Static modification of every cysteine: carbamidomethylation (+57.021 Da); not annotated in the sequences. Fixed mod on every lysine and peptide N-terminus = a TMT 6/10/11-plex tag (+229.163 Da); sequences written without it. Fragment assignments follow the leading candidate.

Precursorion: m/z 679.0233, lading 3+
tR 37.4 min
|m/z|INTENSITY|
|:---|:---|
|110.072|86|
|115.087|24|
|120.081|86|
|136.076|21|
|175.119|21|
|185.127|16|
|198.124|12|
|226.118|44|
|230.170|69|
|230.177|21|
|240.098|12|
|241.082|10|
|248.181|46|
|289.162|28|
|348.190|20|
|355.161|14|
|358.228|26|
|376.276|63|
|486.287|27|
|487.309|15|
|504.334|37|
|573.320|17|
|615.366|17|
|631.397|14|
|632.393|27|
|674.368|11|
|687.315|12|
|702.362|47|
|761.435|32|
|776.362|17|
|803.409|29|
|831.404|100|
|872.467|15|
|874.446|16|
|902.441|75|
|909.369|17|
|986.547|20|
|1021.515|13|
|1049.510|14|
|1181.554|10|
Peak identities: 376.276 y1 +K, 504.334 y2 +Q, 632.393 y3 +Q, 761.435 y4 +E, 986.547 y6 +PQ, 358.228 b1 +Q, 486.287 b2 +Q, 573.320 b3 +S, 702.362 b4 +E, 831.404 b5 +E, 902.441 b6 +A, 1049.510 b7 +F, 487.309 y2-NH3, 615.366 y3-NH3, 872.467 y5-NH3, 674.368 a4, 803.409 a5, 874.446 a6, 1021.515 a7, 198.124 int. PQ-CO, 226.118 int. PQ, 355.161 int. PQE, 120.081 Imm-F, 230.170 tag ion
Top candidate: QQSEEAFPQEQQK, almost certain, 99%
Modifications: only the fixed ones | Molecular formula: C82[13C]8H141N21[15N]2O30 | Monoisotopic mass: 2034.0424 Da | Precursor mass error: +2.8 ppm | Explained intensity: 69% | Cleavages seen: 11 of 12 | Organism: Homo sapiens | Measured neutral mass: 2034.048 Da

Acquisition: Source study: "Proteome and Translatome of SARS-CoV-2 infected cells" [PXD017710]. Species sampled: Homo sapiens. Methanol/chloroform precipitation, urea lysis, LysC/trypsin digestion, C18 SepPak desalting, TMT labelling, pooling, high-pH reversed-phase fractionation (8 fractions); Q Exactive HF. Experimental condition: run type: fraction series; material: cells; fraction: 1. The sample was digested using trypsin. Spectra from Q Exactive HF, fragmentation method HCD.